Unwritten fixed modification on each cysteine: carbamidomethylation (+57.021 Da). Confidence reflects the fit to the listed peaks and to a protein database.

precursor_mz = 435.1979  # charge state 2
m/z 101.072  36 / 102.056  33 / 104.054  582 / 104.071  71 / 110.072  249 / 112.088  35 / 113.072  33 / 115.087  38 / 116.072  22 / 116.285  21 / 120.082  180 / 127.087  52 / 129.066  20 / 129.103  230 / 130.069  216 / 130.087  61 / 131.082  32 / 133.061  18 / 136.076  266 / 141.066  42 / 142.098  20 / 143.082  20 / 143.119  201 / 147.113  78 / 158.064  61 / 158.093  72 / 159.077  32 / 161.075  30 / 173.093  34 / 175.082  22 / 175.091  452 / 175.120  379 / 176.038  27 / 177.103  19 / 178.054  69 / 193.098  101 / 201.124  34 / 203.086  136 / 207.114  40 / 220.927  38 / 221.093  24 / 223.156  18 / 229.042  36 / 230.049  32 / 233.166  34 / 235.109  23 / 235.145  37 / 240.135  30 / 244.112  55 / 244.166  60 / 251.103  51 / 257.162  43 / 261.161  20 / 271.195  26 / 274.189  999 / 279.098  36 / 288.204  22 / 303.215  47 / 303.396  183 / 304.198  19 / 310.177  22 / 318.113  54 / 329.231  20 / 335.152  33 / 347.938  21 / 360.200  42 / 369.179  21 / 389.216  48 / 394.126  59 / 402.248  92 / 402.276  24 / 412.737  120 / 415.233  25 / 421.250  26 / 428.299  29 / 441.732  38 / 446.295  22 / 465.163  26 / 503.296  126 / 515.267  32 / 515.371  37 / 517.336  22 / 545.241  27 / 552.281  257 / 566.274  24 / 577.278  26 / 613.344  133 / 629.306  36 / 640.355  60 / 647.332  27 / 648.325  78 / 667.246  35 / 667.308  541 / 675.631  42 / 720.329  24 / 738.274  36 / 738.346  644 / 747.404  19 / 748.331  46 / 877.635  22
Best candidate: MADYDVR [confident, 99%]
PTMs: none | Theoretical neutral mass: 868.3749 Da | Mass error: +7.3 ppm | Share of listed intensity explained: 53% | Bonds covered: 6 of 6 | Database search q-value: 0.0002 | Observed mass: 868.381 Da | Residues whose order the peaks leave open: none
Explained peaks:
  175.120 y1
  274.189 y2
  389.216 y3
  552.281 y4
  667.308 y5
  738.346 y6
  203.086 b2
  318.113 b3
  158.093 y1-NH3
  257.162 y2-NH3
  720.329 y6-H2O
  175.091 a2
  251.103 DY-CO internal
  279.098 DY internal
  394.126 DYD internal
  465.163 ADYD internal
  104.054 immonium M
  112.088 immonium R-NH3
  136.076 immonium Y

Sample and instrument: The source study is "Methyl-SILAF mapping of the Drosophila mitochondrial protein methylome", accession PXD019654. Taxon: Drosophila melanogaster. The digesting enzyme was trypsin. Precursor fragmentation: HCD.